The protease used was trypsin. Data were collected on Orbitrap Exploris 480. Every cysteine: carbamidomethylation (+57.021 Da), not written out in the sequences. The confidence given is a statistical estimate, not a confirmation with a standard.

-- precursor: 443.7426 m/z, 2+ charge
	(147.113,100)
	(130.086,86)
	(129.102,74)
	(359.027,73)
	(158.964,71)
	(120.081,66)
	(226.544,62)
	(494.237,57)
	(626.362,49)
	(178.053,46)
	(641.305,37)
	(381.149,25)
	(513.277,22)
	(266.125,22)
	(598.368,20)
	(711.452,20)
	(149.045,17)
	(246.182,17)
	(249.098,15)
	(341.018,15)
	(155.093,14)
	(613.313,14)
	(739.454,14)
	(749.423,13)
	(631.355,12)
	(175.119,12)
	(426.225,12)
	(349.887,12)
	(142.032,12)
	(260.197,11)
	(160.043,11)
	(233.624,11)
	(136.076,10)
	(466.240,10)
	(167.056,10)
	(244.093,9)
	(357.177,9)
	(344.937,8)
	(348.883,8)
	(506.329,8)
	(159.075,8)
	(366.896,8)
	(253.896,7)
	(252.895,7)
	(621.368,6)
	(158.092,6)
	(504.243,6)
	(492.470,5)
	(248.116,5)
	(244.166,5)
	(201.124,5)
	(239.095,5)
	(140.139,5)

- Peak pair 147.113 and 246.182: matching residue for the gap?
  The spacing of 99.069 matches valine (V), whose residue mass is 99.068.

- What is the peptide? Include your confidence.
  HQDIFVK
Est. probability: 99%
Lower-ranked matches: -

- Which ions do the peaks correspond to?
  147.113: y1, 130.086: y1-NH3, 129.102: y1-H2O, 120.081: immonium F, 494.237: b4, 641.305: b5, 381.149: b3, 266.125: b2, 246.182: y2, 249.098: b2-NH3, 613.313: a5, 749.423: y6, 466.240: a4, 357.177: internal QDI, 506.329: y4, 504.243: internal QDIF, 248.116: b2-H2O

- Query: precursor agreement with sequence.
  The theoretical m/z is 443.7427, which gives an error of -0.2 ppm.

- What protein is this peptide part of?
  Cyanamide hydratase (DAEQUDRAFT_721564, A0A165TIY3, Daedalea quercina), residues 150 to 156; the same sequence is also encoded elsewhere (other genes: 1).